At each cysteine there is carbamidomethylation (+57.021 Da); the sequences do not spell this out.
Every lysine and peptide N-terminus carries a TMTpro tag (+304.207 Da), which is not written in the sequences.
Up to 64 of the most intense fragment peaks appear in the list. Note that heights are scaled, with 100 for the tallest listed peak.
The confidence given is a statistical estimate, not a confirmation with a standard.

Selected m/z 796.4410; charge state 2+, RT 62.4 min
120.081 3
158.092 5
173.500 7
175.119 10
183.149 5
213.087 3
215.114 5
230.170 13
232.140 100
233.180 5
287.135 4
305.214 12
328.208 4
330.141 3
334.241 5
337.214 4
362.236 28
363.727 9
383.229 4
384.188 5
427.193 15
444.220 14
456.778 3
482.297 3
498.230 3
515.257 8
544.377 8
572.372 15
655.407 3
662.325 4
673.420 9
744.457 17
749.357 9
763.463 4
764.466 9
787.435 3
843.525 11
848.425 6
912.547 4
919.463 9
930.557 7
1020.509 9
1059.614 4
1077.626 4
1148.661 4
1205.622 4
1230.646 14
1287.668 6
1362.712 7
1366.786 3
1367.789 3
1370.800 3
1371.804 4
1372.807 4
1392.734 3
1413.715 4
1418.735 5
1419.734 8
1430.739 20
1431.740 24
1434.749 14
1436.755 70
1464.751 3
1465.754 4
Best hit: GPITAVSFAPDGR
Match confidence: 99%
Modified residues: only the fixed ones
Chemical formula: C65[13C]7H115N17[15N]2O21
Calculated monoisotopic mass: 1590.8690 Da
Share of listed intensity explained: 58%
Cleavages seen: 10 of 12
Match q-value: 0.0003
Protein match: WD repeat-containing protein 7 (Wdr7, Q9ERH3)
Protein's organism: Rattus norvegicus
Neutral mass: 1590.867 Da
Residues whose order the peaks leave open: P2-I3, P10-D11
Peak labels:
m/z 120.081: F immonium
m/z 158.092: y1-17
m/z 175.119: y1
m/z 213.087: int(PD)
m/z 215.114: y2-17
m/z 232.140: y2
m/z 305.214: tag ion
m/z 330.141: y3-17
m/z 334.241: a1
m/z 362.236: b1
m/z 383.229: int(PITA)
m/z 427.193: y4-17
m/z 444.220: y4
m/z 482.297: int(PITAV)
m/z 498.230: y5-17
m/z 515.257: y5
m/z 544.377: a3
m/z 572.372: b3
m/z 655.407: b4-18
m/z 662.325: y6
m/z 673.420: b4
m/z 744.457: b5
m/z 749.357: y7
m/z 787.435: prec-18^2
m/z 843.525: b6
m/z 848.425: y8
m/z 912.547: b7-18
m/z 919.463: y9
m/z 930.557: b7
m/z 1020.509: y10
m/z 1059.614: b8-18
m/z 1077.626: b8
m/z 1148.661: b9
m/z 1230.646: y12

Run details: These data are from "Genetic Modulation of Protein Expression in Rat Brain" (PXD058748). Sample from Rattus norvegicus. Experimental condition: material: whole brain. Enzymatic digestion was performed using trypsin. How were the spectra acquired? On Orbitrap Fusion, using HCD.